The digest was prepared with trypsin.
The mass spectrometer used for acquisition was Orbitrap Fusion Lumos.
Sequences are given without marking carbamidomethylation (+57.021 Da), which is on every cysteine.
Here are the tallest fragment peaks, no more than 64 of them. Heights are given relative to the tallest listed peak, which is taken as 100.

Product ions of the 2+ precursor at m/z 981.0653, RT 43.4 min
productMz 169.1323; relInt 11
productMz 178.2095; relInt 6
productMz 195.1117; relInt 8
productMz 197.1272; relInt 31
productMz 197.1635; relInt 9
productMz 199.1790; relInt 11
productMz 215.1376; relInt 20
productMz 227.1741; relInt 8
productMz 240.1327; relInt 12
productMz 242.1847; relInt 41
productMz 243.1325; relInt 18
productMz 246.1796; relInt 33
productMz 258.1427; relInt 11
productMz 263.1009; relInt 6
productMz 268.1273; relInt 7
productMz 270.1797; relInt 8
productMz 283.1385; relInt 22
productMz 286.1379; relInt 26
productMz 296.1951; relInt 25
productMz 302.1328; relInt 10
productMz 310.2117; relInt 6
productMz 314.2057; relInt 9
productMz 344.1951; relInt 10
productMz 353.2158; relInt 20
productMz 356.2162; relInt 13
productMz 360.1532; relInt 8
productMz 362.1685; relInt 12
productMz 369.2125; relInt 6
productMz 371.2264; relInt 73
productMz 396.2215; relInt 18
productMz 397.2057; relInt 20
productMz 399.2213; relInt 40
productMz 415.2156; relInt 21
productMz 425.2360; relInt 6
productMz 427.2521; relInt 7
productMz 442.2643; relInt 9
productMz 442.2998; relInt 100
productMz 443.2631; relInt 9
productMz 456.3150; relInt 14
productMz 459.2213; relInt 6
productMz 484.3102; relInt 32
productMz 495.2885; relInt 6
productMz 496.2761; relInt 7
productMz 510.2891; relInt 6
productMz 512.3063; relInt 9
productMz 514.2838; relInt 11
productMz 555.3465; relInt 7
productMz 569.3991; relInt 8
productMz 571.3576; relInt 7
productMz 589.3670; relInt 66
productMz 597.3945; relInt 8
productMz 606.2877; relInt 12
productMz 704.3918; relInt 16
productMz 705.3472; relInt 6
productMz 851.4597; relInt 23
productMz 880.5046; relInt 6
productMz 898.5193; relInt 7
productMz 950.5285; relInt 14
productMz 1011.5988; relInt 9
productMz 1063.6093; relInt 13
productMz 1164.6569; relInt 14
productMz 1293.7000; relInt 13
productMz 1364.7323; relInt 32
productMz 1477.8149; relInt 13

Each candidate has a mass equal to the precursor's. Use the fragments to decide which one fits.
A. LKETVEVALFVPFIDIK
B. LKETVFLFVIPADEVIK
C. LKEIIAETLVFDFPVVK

Pick C, LKEIIAETLVFDFPVVK.

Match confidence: 99%
Peak annotations: int(PV-CO) 169.1323, int(PV) 197.1272, int(II-CO) 199.1790, int(TL) 215.1376, int(II) 227.1741, int(KE-H2O) 240.1327, b2+ 242.1847, int(EI) 243.1325, y2+ 246.1796, int(KE) 258.1427, int(FD) 263.1009, int(PVV) 296.1951, int(AET) 302.1328, int(TLV) 314.2057, int(FPV) 344.1951, b3-H2O+ 353.2158, int(EII) 356.2162, int(DFP) 360.1532, int(VFD) 362.1685, b3+ 371.2264, int(IAET) 415.2156, int(EIIA) 427.2521, y4+ 442.2998, int(FPVV) 443.2631, a4+ 456.3150, int(DFPV) 459.2213, b4+ 484.3102, a5+ 569.3991, y5+ 589.3670, b5+ 597.3945, y6+ 704.3918, y7+ 851.4597, b8-H2O+ 880.5046, b8+ 898.5193, y8+ 950.5285, b9+ 1011.5988, y9+ 1063.6093, y10+ 1164.6569, y11+ 1293.7000, y12+ 1364.7323, y13+ 1477.8149